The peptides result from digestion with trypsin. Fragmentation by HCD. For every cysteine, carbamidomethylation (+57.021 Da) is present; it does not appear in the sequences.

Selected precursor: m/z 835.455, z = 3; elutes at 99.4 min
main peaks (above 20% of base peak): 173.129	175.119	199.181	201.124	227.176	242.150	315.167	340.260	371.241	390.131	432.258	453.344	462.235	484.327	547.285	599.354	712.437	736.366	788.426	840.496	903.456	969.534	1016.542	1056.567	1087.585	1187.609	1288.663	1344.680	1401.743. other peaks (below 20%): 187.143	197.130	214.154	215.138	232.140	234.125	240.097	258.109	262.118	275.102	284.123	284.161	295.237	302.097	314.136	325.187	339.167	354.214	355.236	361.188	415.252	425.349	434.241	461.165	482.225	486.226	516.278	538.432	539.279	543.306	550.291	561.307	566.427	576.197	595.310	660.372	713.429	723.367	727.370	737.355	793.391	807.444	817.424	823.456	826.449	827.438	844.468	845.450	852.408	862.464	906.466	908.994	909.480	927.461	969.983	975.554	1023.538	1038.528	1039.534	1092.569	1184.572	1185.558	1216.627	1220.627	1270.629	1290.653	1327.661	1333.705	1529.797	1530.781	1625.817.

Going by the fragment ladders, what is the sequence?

Neutral mass 2503.343 Da (precursor m/z 835.455, 3+).

From the C-terminus, the y series, with water plus one proton (19.018) as its origin:
y1 175.119: +156.101 = R
y3 371.241: +196.122 = perhaps P + V (order unknown)
y4 484.327: +113.086 = L/I
y5 599.354: +115.027 = D
y6 712.437: +113.083 = L/I
y7 840.496: +128.059 = Q
y8 969.534: +129.038 = E
y9 1056.567: +87.033 = S
y10 1187.609: +131.042 = M
y11 1288.663: +101.054 = T
y12 1401.743: +113.080 = L/I
y13 1529.797: +128.054 = Q
From the end of the y ladder to the whole peptide (MH+): 974.55 = an unread stretch

b ladder, starting at 1.007 for a proton, read from the N-terminus:
b2 201.124: +200.117 = perhaps L/I + S, or T + V (order unknown)
b3 315.167: +114.043 = N
b4 462.235: +147.068 = F
b5 561.307: +99.072 = V
b 862.464: +301.157 = an unread stretch
b 975.554: +113.090 = L/I

Reading, N- to C-terminus: <200.117>NFV<301.157>LQLTMSEQLDL<196.122>R (unresolved stretches are given as masses). L stands for leucine or isoleucine, which have the same mass.

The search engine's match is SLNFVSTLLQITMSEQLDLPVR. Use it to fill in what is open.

Gap 200.117 -> SL (200.116)
Gap 301.157 -> STL (301.164)
Gap 196.122 -> PV (196.121)
The whole peptide comes to 2503.336 Da, against 2503.343 measured.

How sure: 0.99
Peak annotations: [(173.129, "a(2)"), (175.119, "y(1)"), (187.143, "int TL-CO"), (197.130, "int PV"), (199.181, "int LL-CO"), (201.124, "b(2)"), (214.154, "int LQ-CO"), (215.138, "int TL"), (227.176, "int LL"), (234.125, "int NF-CO"), (240.097, "int EQ-H2O"), (242.150, "int LQ"), (258.109, "int EQ"), (262.118, "int NF"), (315.167, "b(3)"), (354.214, "y(3)-NH3"), (355.236, "int LLQ"), (361.188, "int NFV"), (371.241, "y(3)"), (434.241, "a(4)"), (462.235, "b(4)"), (484.327, "y(4)"), (561.307, "b(5)"), (599.354, "y(5)"), (712.437, "y(6)"), (840.496, "y(7)"), (844.468, "b(8)-H2O"), (845.450, "b(8)-NH3"), (862.464, "b(8)"), (969.534, "y(8)"), (975.554, "b(9)"), (1039.534, "y(9)-NH3"), (1056.567, "y(9)"), (1187.609, "y(10)"), (1288.663, "y(11)"), (1401.743, "y(12)"), (1529.797, "y(13)")]